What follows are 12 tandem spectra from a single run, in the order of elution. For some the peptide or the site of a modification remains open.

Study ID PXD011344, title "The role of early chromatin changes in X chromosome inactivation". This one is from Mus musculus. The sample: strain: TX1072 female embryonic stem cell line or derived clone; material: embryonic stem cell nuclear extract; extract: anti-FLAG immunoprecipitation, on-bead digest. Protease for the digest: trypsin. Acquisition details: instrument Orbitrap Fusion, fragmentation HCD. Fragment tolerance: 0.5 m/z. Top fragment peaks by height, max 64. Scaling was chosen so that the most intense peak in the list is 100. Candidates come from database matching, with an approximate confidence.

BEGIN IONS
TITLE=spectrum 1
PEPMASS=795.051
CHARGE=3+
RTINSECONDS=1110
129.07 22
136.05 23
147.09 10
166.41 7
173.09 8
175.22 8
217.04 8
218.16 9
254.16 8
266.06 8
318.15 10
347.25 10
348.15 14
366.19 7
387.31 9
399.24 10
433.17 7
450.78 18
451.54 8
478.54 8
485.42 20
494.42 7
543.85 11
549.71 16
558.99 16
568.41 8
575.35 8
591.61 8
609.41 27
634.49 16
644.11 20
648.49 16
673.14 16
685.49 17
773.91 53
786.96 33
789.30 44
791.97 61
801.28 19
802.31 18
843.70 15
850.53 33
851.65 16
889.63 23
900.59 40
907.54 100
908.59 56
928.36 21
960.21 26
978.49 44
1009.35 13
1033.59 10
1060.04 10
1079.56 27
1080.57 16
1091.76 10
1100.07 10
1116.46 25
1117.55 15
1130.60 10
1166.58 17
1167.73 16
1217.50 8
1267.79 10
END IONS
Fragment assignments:
| m/z | ion |
|---|---|
| 907.54 | y(9) |
| 791.97 | y(16)++ |
| 908.59 | y(9) isotope |
| 789.30 | p-H2O+++ |
| 978.49 | y(10) |
| 900.59 | b(8) or y(18)++ |
| 850.53 | y(8) |
| 1079.56 | y(11) |
| 609.41 | b(11)++ |
| 1116.46 | b(10) |
| 129.07 | y(1)-H2O |
| 801.28 | b(7) |
| 450.78 | b(8)++ |
| 1166.58 | y(12) |
| 1167.73 | y(12) isotope |
| 648.49 | y(6) |
| 558.99 | b(10)++ |
| 634.49 | y(13)++ |
| 851.65 | y(8) isotope |
| 1080.57 | y(11) isotope |
| 1117.55 | b(10) isotope |
| 147.09 | y(1) |
| 399.24 | b(3) |
| 1267.79 | y(13) |
| 347.25 | y(3) |
| 218.16 | y(2) |
| 1217.50 | b(11) |
| 494.42 | b(9)++ |
Best hit: NQRPSSMVSETSTAGTTSTLEAK
How sure: 99%
Order not fixed by the main ion series: N1-R3, P4-M7, S18-L20

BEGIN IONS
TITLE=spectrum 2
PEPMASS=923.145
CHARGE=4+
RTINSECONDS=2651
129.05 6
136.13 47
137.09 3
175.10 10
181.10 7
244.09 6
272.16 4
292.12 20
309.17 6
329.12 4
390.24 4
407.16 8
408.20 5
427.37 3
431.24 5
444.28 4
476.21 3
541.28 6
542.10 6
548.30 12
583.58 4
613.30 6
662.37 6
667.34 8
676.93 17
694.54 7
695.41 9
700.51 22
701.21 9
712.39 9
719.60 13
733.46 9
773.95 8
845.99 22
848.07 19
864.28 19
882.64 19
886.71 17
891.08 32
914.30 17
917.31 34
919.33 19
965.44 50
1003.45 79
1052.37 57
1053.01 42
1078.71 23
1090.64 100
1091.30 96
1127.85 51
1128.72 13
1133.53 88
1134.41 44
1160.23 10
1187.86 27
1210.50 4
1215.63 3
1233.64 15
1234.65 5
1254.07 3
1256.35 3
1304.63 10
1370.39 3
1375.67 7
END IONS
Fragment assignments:
| m/z | ion |
|---|---|
| 1090.64 | y(30)+++ |
| 1133.53 | y(31)+++ |
| 1003.45 | y(28)+++ |
| 1052.37 | y(29)+++ |
| 965.44 | y(27)+++ |
| 136.13 | immonium Y |
| 1187.86 | y(32)+++ |
| 1078.71 | y(21)++ |
| 700.51 | y(20)+++ |
| 292.12 | b(3) |
| 848.07 | y(16)++ |
| 864.28 | y(24)+++ or b(24)-H2O+++ |
| 676.93 | y(12)++ or b(12)-H2O++ |
| 719.60 | y(21)+++ |
| 1304.63 | b(24)++ |
| 175.10 | y(1) |
| 1160.23 | y(22)++ or b(22)-H2O++ |
| 773.95 | y(22)+++ |
| 667.34 | y(6) |
| 129.05 | b(2) |
| 541.28 | y(10)++ |
| 431.24 | y(8)++ |
| 1370.39 | b(12) |
Best hit: GAYQDFNGMDRDYGPGSYGGLDRDYGHGSYGGQR via the M+1 peak
How sure: 85%
Next best: anything else, 15%
Order not fixed by the main ion series: G1-A2, G8-D12, P15-Y18, G19-D24, Y25-G26, H27-G28, S29-Q33

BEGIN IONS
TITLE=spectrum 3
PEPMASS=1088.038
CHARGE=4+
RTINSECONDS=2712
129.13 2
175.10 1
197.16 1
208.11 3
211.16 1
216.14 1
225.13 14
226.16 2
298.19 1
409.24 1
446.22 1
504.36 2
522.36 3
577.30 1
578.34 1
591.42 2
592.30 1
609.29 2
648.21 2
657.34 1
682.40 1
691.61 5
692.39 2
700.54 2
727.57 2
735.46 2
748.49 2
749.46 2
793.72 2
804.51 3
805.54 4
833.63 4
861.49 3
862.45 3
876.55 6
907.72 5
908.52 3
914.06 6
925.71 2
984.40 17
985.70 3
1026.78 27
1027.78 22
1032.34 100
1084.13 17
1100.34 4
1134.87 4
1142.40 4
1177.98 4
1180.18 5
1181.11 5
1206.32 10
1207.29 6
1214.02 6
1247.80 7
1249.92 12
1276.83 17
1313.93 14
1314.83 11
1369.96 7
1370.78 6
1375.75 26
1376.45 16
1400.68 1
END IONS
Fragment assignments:
| m/z | ion |
|---|---|
| 1032.34 | b(20)-H2O++ |
| 1026.78 | y(18)++ |
| 1313.93 | y(36)+++ or y(24)++ |
| 225.13 | b(2) |
| 1249.92 | y(23)++ |
| 1206.32 | y(22)++ |
| 1369.96 | y(25)++ |
| 804.51 | y(22)+++ |
| 925.71 | b(17)++ |
Best hit: SHPSLSTTNQQMSPIIQSGSSKPSPIYISSYSSPAREQNR via the M+1 peak
How sure: 50%
Next best: SHPSLSTTNQQMSPIIQSGSSKPSPIYISSYSSPAREQN[+0.9840]R, 20%; SHPSLSTTNQQMSPIIQSGSSKPSPIYISSYSSPAREQ[+0.9840]NR, 15%; anything else, 15%

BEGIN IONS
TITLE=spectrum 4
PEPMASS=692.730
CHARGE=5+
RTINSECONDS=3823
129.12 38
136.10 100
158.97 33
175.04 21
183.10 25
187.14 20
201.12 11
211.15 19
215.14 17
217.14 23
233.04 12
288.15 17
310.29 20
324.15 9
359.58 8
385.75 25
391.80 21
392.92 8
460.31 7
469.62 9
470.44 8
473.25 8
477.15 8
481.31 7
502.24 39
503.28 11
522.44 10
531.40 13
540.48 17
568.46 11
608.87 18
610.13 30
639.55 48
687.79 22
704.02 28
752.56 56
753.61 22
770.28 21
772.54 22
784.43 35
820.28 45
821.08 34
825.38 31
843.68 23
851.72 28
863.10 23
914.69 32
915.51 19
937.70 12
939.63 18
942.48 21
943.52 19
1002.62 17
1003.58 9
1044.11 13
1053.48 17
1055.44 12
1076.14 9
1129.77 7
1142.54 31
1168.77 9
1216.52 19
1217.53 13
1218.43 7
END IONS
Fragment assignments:
| m/z | ion |
|---|---|
| 136.10 | immonium Y |
| 158.97 | immonium W |
| 942.48 | y(7) |
| 175.04 | y(1) |
| 1216.52 | y(9) |
| 608.87 | y(9)++ |
| 540.48 | y(8)++ |
| 288.15 | y(2) |
| 1217.53 | y(9) isotope |
| 531.40 | y(4) |
| 233.04 | a(2) |
| 1168.77 | y(17)++ |
Best hit: YPIEHGIVTNWDDM[+15.9949]EKIWHHTFYNELR
How sure: 40%
Next best: anything else, 60%

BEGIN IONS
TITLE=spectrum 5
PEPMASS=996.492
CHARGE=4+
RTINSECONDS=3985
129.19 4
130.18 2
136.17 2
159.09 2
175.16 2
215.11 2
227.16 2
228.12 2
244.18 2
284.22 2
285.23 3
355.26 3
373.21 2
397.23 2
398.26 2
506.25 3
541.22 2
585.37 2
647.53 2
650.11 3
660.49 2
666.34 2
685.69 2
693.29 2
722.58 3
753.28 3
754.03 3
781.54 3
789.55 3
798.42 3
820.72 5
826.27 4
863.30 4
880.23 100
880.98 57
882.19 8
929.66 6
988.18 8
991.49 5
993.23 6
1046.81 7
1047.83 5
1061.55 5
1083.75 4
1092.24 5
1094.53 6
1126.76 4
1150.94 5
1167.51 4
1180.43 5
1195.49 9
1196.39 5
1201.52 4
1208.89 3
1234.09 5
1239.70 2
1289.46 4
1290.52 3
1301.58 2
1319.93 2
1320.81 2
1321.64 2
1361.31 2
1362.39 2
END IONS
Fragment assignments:
| m/z | ion |
|---|---|
| 1289.46 | y(25)++ |
| 129.19 | y(1)-H2O |
| 722.58 | y(6) |
| 1320.81 | y(12) |
| 1361.31 | y(27)++ |
| 1321.64 | y(12) isotope |
Best hit: NRGTGFNQNN[+0.9840]GTGSENFGLGVVPVSASPSSVEVHPVLEK
How sure: 45%
Next best: NRGTGFNQN[+0.9840]NGTGSENFGLGVVPVSASPSSVEVHPVLEK, 10%; NRGTGFN[+0.9840]QNNGTGSENFGLGVVPVSASPSSVEVHPVLEK, 10%; NRGTGFNQ[+0.9840]NNGTGSENFGLGVVPVSASPSSVEVHPVLEK, 5%; anything else, 30%
Localization is not certain.

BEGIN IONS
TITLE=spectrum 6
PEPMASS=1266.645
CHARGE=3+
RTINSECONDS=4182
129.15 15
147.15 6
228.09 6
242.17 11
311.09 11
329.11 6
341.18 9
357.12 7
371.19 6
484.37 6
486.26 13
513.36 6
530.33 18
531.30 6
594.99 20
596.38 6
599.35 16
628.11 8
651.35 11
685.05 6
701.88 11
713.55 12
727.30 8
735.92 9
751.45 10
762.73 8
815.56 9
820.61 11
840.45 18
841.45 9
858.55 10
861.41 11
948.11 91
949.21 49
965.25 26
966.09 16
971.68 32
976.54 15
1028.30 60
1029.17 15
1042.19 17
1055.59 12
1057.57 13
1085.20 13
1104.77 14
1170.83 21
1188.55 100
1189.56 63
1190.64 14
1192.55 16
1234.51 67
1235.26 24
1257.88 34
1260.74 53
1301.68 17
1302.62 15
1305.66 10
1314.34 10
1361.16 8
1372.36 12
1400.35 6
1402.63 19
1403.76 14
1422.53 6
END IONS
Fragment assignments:
| m/z | ion |
|---|---|
| 1188.55 | y(10) |
| 1189.56 | y(10) isotope |
| 1028.30 | b(20)++ |
| 971.68 | b(19)++ |
| 594.99 | y(10)++ |
| 1402.63 | y(12) |
| 840.45 | b(8) |
| 530.33 | b(5) |
| 1301.68 | y(11) |
| 1042.19 | y(18)++ |
| 599.35 | a(6) |
| 976.54 | y(8) |
| 1302.62 | y(11) isotope |
| 129.15 | y(1)-H2O |
| 1403.76 | y(12) isotope |
| 1057.57 | y(29)+++ |
| 486.26 | y(4)-NH3 |
| 1055.59 | b(10) |
| 861.41 | y(7) |
| 701.88 | y(12)++ |
| 242.17 | b(2) |
| 1305.66 | b(25)++ |
| 751.45 | y(13)++ |
| 735.92 | b(15)++ |
| 841.45 | b(8) isotope |
| 815.56 | y(14)++ |
| 513.36 | b(5)-NH3 |
| 329.11 | y(3)-H2O |
| 531.30 | b(5) isotope |
| 371.19 | b(7)++ |
| 1422.53 | y(26)++ |
| 147.15 | y(1) |
Best hit: KINSSPNVNTTASGVEDLNIIQVTIPDDDNERLSK via the M+1 peak
How sure: 55%
Next best: KINSSPNVNTTASGVEDLN[+0.9840]IIQVTIPDDDNERLSK, 15%; KINSSPNVNTTASGVEDLNIIQ[+0.9840]VTIPDDDNERLSK, 5%; anything else, 25%

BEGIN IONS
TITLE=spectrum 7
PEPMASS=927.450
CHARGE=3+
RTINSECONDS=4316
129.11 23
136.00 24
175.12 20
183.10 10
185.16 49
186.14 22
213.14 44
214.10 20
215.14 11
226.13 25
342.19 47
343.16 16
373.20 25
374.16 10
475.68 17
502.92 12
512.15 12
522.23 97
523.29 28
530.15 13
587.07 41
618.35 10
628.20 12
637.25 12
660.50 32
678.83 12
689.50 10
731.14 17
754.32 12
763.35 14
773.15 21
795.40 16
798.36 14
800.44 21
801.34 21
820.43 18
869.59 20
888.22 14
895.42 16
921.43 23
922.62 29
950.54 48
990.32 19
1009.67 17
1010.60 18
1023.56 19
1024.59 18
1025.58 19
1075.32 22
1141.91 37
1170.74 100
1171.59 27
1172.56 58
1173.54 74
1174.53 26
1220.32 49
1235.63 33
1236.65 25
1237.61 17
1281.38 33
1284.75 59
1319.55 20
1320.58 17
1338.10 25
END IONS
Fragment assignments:
| m/z | ion |
|---|---|
| 1170.74 | y(19)++ |
| 522.23 | y(4) |
| 1284.75 | y(21)++ |
| 1172.56 | y(9) |
| 185.16 | a(2) |
| 1220.32 | y(20)++ |
| 342.19 | b(3) |
| 213.14 | b(2) |
| 587.07 | y(9)++ |
| 1141.91 | y(18)++ |
| 1235.63 | b(11) |
| 660.50 | y(10)++ |
| 523.29 | y(4) isotope |
| 1236.65 | b(11) isotope |
| 136.00 | immonium Y |
| 921.43 | p-H2O+++ |
| 1075.32 | y(8) |
| 800.44 | y(6) |
| 1319.55 | y(10) |
| 175.12 | y(1) |
| 1320.58 | y(10) isotope |
| 637.25 | y(5) |
| 618.35 | b(11)++ |
Best hit: LVEVGPEREPEPQ[+0.9840]FPFQYDPSYR
How sure: 65%
Next best: LVEVGPEREPEPQFPFQ[+0.9840]YDPSYR, 20%; LVEVGPEREPEPQFPFQYDPSYR via the M+1 peak, 10%

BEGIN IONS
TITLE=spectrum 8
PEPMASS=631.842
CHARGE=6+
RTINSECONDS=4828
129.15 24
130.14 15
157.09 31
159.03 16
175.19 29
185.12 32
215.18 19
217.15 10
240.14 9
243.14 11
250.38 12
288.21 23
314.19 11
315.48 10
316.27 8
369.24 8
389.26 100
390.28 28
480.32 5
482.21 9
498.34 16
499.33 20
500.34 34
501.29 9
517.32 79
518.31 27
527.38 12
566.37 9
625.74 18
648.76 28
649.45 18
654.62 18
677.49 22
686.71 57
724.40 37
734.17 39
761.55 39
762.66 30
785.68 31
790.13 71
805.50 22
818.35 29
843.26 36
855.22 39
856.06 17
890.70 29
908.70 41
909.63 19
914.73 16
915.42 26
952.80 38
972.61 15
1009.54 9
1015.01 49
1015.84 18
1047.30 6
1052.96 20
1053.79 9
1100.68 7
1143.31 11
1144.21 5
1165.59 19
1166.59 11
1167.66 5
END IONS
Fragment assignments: nothing assigned
Best hit: unidentified

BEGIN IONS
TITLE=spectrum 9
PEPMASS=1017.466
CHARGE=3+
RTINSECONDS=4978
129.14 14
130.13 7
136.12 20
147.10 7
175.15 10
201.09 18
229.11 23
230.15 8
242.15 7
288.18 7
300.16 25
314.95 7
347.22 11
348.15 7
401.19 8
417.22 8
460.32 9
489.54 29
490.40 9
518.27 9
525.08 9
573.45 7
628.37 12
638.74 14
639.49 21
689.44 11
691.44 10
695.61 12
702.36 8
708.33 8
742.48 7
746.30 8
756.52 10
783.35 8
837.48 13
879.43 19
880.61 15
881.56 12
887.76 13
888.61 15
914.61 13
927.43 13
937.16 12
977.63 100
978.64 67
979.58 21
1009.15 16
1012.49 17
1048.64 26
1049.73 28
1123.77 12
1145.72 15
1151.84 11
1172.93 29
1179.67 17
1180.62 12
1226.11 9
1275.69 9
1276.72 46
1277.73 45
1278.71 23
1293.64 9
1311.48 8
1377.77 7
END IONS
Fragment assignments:
| m/z | ion |
|---|---|
| 977.63 | y(9) |
| 978.64 | y(9) isotope |
| 1276.72 | y(12) |
| 1277.73 | y(12) isotope |
| 489.54 | y(9)++ |
| 1048.64 | y(10) |
| 136.12 | immonium Y |
| 1179.67 | y(11) |
| 129.14 | y(1)-H2O |
| 887.76 | b(15)++ |
| 837.48 | b(14)++ |
| 927.43 | b(16)-H2O++ |
| 1180.62 | y(11) isotope |
| 1123.77 | y(20)++ |
| 347.22 | y(3) |
| 689.44 | y(13)++ |
| 460.32 | y(4) |
| 525.08 | y(10)++ |
| 708.33 | b(6) |
| 147.10 | y(1) |
| 242.15 | y(2)-H2O |
| 1377.77 | y(13) |
| 573.45 | y(5) |
Best hit: M[+15.9949]D[-18.0106]CQECPEGYRVTYTPMAPGSYLISIK
How sure: 40%
Next best: M[+15.9949]DCQECPEGYRVT[-18.0106]YTPMAPGSYLISIK, 25%; M[+15.9949]DCQE[-18.0106]CPEGYRVTYTPMAPGSYLISIK, 15%; anything else, 20%
Localization is not certain.

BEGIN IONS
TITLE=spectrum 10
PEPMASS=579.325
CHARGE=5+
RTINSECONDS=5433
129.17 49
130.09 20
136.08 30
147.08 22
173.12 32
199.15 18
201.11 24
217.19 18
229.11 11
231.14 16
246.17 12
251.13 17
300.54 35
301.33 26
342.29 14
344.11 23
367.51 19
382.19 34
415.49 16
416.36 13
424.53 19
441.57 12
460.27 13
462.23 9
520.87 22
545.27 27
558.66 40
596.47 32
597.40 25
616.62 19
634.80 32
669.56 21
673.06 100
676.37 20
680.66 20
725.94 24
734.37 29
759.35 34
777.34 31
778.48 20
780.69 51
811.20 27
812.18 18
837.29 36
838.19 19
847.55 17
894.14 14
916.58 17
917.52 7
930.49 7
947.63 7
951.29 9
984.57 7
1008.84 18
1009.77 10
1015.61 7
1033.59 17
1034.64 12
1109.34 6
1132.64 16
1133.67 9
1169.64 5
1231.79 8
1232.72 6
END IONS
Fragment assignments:
| m/z | ion |
|---|---|
| 673.06 | y(18)+++ |
| 780.69 | y(14)++ |
| 129.17 | y(1)-H2O |
| 558.66 | y(15)+++ |
| 837.29 | y(15)++ |
| 759.35 | b(6)-H2O |
| 382.19 | b(3) |
| 634.80 | y(17)+++ |
| 596.47 | y(16)+++ |
| 777.34 | b(6) |
| 136.08 | immonium Y |
| 734.37 | y(6) |
| 545.27 | b(4) |
| 597.40 | y(5) |
| 520.87 | y(14)+++ |
| 147.08 | y(1) |
| 680.66 | y(12)++ |
| 676.37 | b(5) |
| 778.48 | b(6) isotope |
| 616.62 | y(11)++ |
| 424.53 | y(7)++ |
| 217.19 | a(2) |
| 1008.84 | y(18)++ |
| 847.55 | y(7) |
| 1033.59 | y(9) |
| 1132.64 | y(10) |
| 460.27 | y(4) |
| 1034.64 | y(9) isotope |
| 951.29 | y(17)++ |
| 1133.67 | y(10) isotope |
| 1231.79 | y(11) |
| 1015.61 | y(9)-H2O |
| 1232.72 | y(11) isotope |
Best hit: MLHYMTVDDLLSLKVVSVLHHLSIK via the M+1 peak
How sure: 99%
Order not fixed by the main ion series: M1-H3, S12-L13, S17-V18, L22-I24

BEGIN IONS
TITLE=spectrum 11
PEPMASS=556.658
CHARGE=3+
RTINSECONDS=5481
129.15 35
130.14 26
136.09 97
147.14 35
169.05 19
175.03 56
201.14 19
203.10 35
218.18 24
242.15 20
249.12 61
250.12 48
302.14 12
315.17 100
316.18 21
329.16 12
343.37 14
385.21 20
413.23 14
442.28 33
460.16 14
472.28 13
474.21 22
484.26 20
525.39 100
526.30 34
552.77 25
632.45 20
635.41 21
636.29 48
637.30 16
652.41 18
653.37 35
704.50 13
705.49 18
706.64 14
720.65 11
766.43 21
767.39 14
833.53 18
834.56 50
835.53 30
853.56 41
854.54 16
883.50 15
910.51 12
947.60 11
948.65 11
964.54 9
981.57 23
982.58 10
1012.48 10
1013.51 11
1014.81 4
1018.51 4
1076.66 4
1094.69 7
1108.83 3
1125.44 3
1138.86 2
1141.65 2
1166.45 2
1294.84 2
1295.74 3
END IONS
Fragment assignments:
| m/z | ion |
|---|---|
| 525.39 | y(5) |
| 315.17 | y(3) |
| 175.03 | a(2) |
| 853.56 | y(8) |
| 653.37 | y(6) |
| 147.14 | y(1) |
| 129.15 | y(1)-H2O |
| 203.10 | b(2) |
| 526.30 | y(5) isotope |
| 442.28 | b(5)-H2O or b(9)-H2O++ |
| 218.18 | y(2) |
| 981.57 | y(9) |
| 635.41 | y(6)-H2O |
| 766.43 | y(7) |
| 201.14 | y(2)-NH3 |
| 854.54 | y(8) isotope |
| 883.50 | b(9)-H2O |
| 460.16 | b(5) |
| 302.14 | b(3) |
| 982.58 | y(9) isotope |
| 964.54 | y(9)-NH3 |
| 1094.69 | y(10) |
| 1076.66 | y(10)-H2O |
| 1294.84 | y(12) |
Best hit: MAVASLLQSLQPLPAK via the M+1 peak
How sure: 99%
Order not fixed by the main ion series: M1-A2, P12-L13

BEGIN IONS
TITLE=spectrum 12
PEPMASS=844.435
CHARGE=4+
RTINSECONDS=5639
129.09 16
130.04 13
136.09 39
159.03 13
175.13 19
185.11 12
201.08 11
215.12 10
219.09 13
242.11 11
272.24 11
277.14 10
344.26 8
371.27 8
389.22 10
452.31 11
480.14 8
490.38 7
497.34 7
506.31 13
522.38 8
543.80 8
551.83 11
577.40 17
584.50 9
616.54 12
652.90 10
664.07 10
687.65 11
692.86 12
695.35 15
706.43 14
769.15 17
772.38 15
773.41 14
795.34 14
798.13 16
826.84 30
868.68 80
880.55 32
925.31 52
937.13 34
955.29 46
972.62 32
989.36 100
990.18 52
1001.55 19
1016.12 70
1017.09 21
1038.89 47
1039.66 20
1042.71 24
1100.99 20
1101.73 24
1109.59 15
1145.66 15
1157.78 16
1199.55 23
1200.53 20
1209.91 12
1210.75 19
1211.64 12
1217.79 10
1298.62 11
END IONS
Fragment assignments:
| m/z | ion |
|---|---|
| 989.36 | b(19)++ |
| 868.68 | b(17)++ |
| 925.31 | b(18)++ |
| 1038.89 | b(20)++ |
| 955.29 | y(8) |
| 136.09 | immonium Y |
| 1199.55 | y(10) |
| 1200.53 | y(10) isotope |
| 1001.55 | y(17)++ |
| 129.09 | a(1) or y(1)-H2O |
| 1145.66 | b(22)++ |
| 695.35 | y(6) |
| 692.86 | b(20)+++ |
| 452.31 | y(4) |
| 272.24 | y(3)-NH3 |
| 201.08 | y(2)-NH3 |
| 1298.62 | y(11) |
| 497.34 | b(10)++ |
Best hit: RGLPQLGTLGAGNHYAEIQVVDEIFNEYAAK via the M+1 peak
How sure: 40%
Next best: RGLPQ[+0.9840]LGTLGAGNHYAEIQVVDEIFNEYAAK, 35%; RGLPQLGTLGAGN[+0.9840]HYAEIQVVDEIFNEYAAK, 10%; anything else, 15%